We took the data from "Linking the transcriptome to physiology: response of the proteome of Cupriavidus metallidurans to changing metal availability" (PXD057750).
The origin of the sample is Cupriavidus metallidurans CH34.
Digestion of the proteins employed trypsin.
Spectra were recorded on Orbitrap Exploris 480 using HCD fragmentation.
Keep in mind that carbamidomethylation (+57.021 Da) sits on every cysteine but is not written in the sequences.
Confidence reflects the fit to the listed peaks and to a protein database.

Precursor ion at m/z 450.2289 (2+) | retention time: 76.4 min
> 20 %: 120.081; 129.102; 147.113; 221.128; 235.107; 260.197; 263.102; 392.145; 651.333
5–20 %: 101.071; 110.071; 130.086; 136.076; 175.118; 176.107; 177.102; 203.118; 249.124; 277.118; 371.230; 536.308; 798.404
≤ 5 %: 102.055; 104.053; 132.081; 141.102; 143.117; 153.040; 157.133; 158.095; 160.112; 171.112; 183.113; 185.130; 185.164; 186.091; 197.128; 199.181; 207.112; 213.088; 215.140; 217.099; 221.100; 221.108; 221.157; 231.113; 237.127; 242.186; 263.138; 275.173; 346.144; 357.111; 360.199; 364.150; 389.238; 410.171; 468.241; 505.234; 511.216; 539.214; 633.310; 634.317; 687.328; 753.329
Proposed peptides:
1. TFDFEIK (prob. 0.99)
PTMs: none
Formula: C43H62N8O13
Precursor error: -0.4 ppm
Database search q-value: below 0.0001
Protein's organism: Cupriavidus metallidurans
Peaks accounted for: 102.055 [immonium E], 120.081 [immonium F], 129.102 [y1-H2O], 130.086 [y1-NH3], 147.113 [y1], 221.128 [a2], 231.113 [b2-H2O], 235.107 [internal-FD-CO], 242.186 [y2-H2O], 249.124 [b2], 260.197 [y2], 263.102 [internal-FD], 277.118 [internal-FE], 346.144 [b3-H2O], 364.150 [b3], 371.230 [y3-H2O], 389.238 [y3], 392.145 [internal-DFE], 410.171 [internal-FDF], 511.216 [b4], 536.308 [y4], 539.214 [internal-FDFE], 651.333 [y5], 798.404 [y6]